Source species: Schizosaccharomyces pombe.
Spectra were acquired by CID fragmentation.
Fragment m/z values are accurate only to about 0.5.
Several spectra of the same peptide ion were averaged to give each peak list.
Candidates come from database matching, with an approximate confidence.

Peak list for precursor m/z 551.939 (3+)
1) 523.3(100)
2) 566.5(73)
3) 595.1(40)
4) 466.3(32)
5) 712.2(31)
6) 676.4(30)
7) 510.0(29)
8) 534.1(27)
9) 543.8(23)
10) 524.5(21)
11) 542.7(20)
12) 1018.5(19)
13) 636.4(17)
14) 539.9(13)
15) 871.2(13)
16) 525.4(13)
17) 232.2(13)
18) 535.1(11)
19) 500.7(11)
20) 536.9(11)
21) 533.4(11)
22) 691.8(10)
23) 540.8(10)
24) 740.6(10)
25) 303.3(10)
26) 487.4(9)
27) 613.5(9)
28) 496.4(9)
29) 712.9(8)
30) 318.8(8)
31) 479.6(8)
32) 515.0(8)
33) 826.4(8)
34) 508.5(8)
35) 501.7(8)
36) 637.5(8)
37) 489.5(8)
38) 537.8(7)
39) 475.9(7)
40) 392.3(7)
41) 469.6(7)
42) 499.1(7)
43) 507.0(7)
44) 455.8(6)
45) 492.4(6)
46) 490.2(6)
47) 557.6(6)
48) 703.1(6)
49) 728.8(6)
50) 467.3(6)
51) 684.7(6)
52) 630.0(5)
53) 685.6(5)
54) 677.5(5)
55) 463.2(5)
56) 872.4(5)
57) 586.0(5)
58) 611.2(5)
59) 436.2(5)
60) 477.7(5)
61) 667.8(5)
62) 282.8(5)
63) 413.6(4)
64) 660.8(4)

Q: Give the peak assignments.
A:
ion	m/z
y5	523.3
b10++	566.5
b11++	595.1
y4	466.3
b13++	712.2
b12++	676.4
b9++	510.0
b9	1018.5
y6	636.4
y2	232.2
b9-H2O++	500.7
b14++	740.6
y3	303.3
y6++	318.8
y6 M+1	637.5
y4 M+1	467.3
b8++	436.2

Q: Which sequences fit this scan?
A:
- HTFEIGDAFLGYAGR (99%)

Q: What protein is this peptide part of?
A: Subtilase-type proteinase psp3 (psp3, Q9UTS0), residues 121 to 135.

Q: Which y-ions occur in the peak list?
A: y2, y3, y4, y5 and y6.

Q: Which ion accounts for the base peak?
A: m/z 523.3 is identified as y5, representing the last 5 residues (GYAGR), charge 1+.

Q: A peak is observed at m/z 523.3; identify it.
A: m/z 523.3, ion y5, the last 5 residues (GYAGR), charge 1+.